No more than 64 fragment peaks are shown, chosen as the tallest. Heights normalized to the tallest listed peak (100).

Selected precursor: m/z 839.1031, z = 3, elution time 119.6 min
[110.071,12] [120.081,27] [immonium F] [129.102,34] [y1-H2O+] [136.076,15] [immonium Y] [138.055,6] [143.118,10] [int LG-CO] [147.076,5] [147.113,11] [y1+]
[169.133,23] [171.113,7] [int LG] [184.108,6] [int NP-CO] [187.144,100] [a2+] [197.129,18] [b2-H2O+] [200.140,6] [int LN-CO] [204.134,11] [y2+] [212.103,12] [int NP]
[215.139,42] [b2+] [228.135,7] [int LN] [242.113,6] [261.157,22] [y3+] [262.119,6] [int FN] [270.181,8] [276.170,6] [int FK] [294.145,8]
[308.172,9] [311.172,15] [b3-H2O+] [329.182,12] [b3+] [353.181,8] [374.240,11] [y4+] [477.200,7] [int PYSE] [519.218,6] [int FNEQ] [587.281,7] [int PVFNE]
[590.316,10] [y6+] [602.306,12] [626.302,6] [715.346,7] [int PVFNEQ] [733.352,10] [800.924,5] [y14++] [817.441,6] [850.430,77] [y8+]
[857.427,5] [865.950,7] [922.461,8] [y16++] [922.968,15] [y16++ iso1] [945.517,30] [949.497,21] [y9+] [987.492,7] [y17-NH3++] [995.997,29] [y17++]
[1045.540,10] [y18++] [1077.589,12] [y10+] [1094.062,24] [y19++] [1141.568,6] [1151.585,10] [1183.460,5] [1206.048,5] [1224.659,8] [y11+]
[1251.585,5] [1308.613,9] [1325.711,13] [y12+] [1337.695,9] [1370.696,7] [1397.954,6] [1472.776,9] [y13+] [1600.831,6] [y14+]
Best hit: TLNPVFNEQFTFKVPYSELGGK
Estimated confidence: 0.99
Mods: none
Calculated mass: 2514.2795 Da
Mass error: +3.2 ppm
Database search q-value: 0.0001

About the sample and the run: The sample was taken from Bos taurus. Digested with trypsin. Acquired on Orbitrap Exploris 480 with HCD.